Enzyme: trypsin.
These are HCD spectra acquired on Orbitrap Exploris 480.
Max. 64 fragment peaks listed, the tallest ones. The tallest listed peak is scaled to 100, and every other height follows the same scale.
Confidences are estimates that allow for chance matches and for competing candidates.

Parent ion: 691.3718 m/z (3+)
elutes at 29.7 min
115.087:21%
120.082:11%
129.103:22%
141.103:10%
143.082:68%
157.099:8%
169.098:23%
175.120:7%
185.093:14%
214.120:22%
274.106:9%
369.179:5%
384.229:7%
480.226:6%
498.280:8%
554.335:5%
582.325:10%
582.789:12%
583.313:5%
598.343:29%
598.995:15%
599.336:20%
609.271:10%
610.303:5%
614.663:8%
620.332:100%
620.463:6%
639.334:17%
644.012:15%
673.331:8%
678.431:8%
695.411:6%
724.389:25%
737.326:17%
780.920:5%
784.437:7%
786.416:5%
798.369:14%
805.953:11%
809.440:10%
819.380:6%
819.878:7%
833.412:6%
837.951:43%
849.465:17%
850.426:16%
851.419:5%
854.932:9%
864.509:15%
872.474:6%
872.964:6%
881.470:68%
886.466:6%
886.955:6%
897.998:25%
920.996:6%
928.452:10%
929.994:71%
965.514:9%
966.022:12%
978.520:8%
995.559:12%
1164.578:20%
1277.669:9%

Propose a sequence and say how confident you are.
1. AAAPSGGLGLLGEKLQEAM[Oxidation]SR, probability 0.99

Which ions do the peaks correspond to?
a2 115.087, int. AP-CO 141.103, b2 143.082, int. PS-CO 157.099, int. AP 169.098, y1 175.120, int. PS 185.093, b3 214.120, y4 480.226, y10++ 582.789, y5 609.271, y18+++ 620.332, y11++ 639.334, y19+++ 644.012, y6-CH4SO 673.331, y13++ 724.389, y6 737.326, y14++ 780.920, y7-CH4SO 786.416, y16-CH4SO++ 805.953, y15++ 809.440, y16++ 837.951, y17-CH4SO++ 849.465, y17-NH3++ 872.964, y17++ 881.470, y18-CH4SO++ 897.998, y18-H2O++ 920.996, y18++ 929.994, y19++ 965.514, y19++ isotope 966.022, y8 978.520, y10 1164.578, y11 1277.669